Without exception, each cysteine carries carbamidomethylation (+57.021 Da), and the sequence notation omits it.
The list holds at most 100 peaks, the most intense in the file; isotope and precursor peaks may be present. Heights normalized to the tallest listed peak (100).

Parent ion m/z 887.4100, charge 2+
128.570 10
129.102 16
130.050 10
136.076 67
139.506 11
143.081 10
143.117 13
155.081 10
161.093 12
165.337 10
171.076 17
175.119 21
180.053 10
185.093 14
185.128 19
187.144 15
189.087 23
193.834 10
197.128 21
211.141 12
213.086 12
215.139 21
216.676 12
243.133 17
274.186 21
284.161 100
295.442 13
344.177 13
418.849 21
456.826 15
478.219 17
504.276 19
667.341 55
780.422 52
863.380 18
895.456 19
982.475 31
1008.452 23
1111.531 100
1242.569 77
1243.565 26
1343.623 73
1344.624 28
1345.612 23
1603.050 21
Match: STLQ[+0.9840]TMESDIYTEVR
Confidence in the match: 0.85
Alternatives: STLQTMESDIYTEVR picked at isotope +1, 0.15
The 1 Da shift has two readings: isotope or deamidation.
Chemical formula: C74H120N18O30S
Protein match: Cytoskeleton-associated protein 4 (CKAP4, Q07065)
Residues: 312-326
Organism: Homo sapiens
Annotated peaks for the first candidate:
- 136.076: imm. Y
- 161.093: a2
- 171.076: b2-H2O
- 175.119: y1
- 187.144: TL-CO internal
- 189.087: b2
- 197.128: TL-H2O internal
- 215.139: TL internal
- 243.133: LQ[+0.9840] internal
- 274.186: y2
- 284.161: b3-H2O
- 504.276: y4
- 667.341: y5
- 780.422: y6
- 895.456: y7
- 982.475: y8
- 1111.531: y9
- 1242.569: y10
- 1243.565: y10 isotope
- 1343.623: y11
- 1344.624: y11 isotope

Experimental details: Sample from Homo sapiens. enzyme=trypsin. Ion dissociation was performed by HCD.